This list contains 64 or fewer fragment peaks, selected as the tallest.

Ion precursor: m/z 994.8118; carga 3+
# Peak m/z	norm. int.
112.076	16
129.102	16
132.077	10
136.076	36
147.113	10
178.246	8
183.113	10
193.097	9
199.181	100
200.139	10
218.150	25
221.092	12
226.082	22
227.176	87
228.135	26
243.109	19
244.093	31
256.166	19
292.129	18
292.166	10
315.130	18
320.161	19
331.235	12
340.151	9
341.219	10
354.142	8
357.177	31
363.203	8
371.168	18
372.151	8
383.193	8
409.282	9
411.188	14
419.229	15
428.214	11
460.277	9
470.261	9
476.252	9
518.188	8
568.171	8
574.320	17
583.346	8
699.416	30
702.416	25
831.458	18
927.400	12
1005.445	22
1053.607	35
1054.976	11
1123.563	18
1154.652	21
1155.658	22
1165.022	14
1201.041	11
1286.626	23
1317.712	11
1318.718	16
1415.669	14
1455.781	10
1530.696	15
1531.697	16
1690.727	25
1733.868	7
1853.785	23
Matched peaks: 147.113 -> y1 +K | 218.150 -> y2 +A | 331.235 -> y3 +I | 460.277 -> y4 +E | 574.320 -> y5 +N | 702.416 -> y6 +K | 831.458 -> y7 +E | 1123.563 -> y9 +EY | 1286.626 -> y10 +Y | 1415.669 -> y11 +E | 1530.696 -> y12 +D | 1690.727 -> y13 +C[Carbamidomethyl] | 1853.785 -> y14 +Y | 927.400 -> y14^2 | 1005.445 -> y15^2 +K[Formyl] | 1054.976 -> y16^2 +V | 1165.022 -> y18^2 +GY | 227.176 -> b2 +LL | 583.346 -> b5 +LNE | 129.102 -> y1-H2O | 200.139 -> y2-H2O | 199.181 -> a2 | 193.097 -> internal GY-CO | 221.092 -> internal GY | 226.082 -> internal NE-H2O | 228.135 -> internal LN | 244.093 -> internal NE | 256.166 -> internal VK[Formyl] | 292.129 -> internal AGY | 292.166 -> internal K[Formyl]Y-CO | 315.130 -> internal NEA | 320.161 -> internal K[Formyl]Y | 341.219 -> internal LLN | 357.177 -> internal LNE | 372.151 -> internal NEAG | 419.229 -> internal YVK[Formyl] | 428.214 -> internal LNEA | 470.261 -> internal LLNE | 476.252 -> internal GYVK[Formyl] | 568.171 -> internal YC[Carbamidomethyl]DE | 136.076 -> imm(Y) | 1531.697 -> y12 iso1
Suggested sequence: LLLNEAGYVK[Formyl]YC[Carbamidomethyl]DEYEYEKNEIAK (prob. 0.90)
Modified residues: formylation on K10 and carbamidomethylation on C12
Share of listed intensity explained: 73%
Backbone bonds with an ion: 18 of 23
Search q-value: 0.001
Neutral mass: 2981.414 Da
Stretches of unproven order: L3-E5, G7-Y8, E16-Y17

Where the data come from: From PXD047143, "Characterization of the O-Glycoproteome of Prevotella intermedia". Derived from Prevotella intermedia ATCC 25611 = DSM 20706. Sample details: strain: ATCC 25611. The protease used was trypsin. The instrument in this experiment was Orbitrap Fusion Lumos.